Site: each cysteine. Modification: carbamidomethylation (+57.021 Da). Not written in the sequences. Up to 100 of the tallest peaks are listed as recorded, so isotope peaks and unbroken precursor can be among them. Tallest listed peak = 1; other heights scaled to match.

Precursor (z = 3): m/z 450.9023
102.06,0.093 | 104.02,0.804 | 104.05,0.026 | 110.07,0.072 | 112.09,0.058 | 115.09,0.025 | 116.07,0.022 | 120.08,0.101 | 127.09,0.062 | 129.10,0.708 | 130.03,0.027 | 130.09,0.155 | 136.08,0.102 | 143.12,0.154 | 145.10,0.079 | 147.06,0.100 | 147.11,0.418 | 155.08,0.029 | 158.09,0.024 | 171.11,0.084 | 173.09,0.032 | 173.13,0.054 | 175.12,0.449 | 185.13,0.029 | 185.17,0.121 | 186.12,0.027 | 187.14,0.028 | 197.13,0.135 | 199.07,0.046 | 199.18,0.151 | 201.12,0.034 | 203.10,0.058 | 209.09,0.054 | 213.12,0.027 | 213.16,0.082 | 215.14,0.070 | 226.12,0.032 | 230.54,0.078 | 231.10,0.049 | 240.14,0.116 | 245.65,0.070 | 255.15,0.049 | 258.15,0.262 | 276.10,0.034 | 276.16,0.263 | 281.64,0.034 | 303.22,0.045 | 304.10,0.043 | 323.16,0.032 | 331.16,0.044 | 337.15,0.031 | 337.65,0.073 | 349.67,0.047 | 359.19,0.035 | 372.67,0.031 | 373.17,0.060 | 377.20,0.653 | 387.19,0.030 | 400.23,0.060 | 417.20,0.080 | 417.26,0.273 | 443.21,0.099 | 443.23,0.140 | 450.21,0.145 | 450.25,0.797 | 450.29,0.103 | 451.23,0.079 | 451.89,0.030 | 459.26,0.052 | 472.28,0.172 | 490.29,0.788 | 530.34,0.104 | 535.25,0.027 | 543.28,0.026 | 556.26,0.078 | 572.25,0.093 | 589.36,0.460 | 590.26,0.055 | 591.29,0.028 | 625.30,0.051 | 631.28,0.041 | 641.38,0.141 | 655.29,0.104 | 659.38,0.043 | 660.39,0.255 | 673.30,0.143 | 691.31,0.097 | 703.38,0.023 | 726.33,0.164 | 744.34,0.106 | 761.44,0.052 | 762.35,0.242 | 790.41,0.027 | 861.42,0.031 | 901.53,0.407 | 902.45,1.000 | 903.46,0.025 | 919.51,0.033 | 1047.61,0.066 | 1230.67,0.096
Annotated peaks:
| m/z | ion |
|---|---|
| 147.11 | y1 |
| 276.16 | y2 |
| 377.20 | y3 |
| 490.29 | y4 |
| 245.65 | y4^2 |
| 589.36 | y5 |
| 660.39 | y6 |
| 761.44 | y7 |
| 919.51 | y9 |
| 1047.61 | y10 |
| 304.10 | b2 |
| 590.26 | b5 |
| 691.31 | b6 |
| 762.35 | b7 |
| 861.42 | b8 |
| 129.10 | y1-H2O |
| 130.09 | y1-NH3 |
| 258.15 | y2-H2O |
| 359.19 | y3-H2O |
| 472.28 | y4-H2O |
| 572.25 | b5-H2O |
| 673.30 | b6-H2O |
| 337.15 | b6-H2O^2 |
| 744.34 | b7-H2O |
| 372.67 | b7-H2O^2 |
| 276.10 | a2 |
| 331.16 | int GTTA |
| 102.06 | imm. E |
Shortlist:
#1 CE[+14.0157]KGTTAVLTEK: 90%
Modifications: methylation on E2 | Molecular formula: C56H99N15O21S | Precursor mass error: -0.7 ppm | Explained intensity: 40% | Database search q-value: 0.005 | Observed mass: 1349.685 Da

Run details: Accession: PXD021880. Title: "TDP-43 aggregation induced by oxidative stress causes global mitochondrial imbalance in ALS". The biological material was derived from Mus musculus. Proteins were cut into peptides with trypsin. For these measurements the instrument was Q Exactive HF. Fragments with a clear isotope pattern were recalculated as singly charged ions.